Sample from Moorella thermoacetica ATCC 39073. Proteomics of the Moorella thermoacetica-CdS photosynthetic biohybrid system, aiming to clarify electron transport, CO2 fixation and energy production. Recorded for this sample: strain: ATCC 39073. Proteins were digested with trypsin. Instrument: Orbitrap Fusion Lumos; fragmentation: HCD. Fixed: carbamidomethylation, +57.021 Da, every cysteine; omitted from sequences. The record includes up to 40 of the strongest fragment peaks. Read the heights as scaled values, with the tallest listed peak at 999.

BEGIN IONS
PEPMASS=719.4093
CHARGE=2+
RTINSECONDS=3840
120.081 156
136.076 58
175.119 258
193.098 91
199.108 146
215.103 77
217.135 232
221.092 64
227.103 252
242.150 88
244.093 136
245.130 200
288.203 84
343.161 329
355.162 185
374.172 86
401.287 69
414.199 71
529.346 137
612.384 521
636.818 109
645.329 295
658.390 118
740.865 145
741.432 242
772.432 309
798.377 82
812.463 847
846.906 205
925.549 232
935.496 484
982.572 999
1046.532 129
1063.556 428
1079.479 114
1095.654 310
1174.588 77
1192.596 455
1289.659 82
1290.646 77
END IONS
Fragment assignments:
175.119 y1+
199.108 int(EP-CO)
215.103 b2+
227.103 int(EP)
242.150 int(QL)
244.093 int(DQ)
343.161 b3+
414.199 int(DQLG)
612.384 y5+
741.432 y6+
812.463 y7+
925.549 y8+
982.572 y9+
1095.654 y10+
Hits:
- VDQLGIAEPVIQR (confident)
Molecular formula: C63H108N18O20 | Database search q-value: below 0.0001 | Order not fixed by the main ion series: V1-D2, P9-Q12
Further peaks fit a co-eluting peptide: FPEQYNEQLLR, charge 2, m/z 718.86; its peaks: b2+ 245.130, y2+ 288.203, b3+ 374.172, y3+ 401.287, y4+ 529.346, y5+ 658.390, y6+ 772.432, y7+ 935.496, y8+ 1063.556, y9+ 1192.596, y10+ 1289.659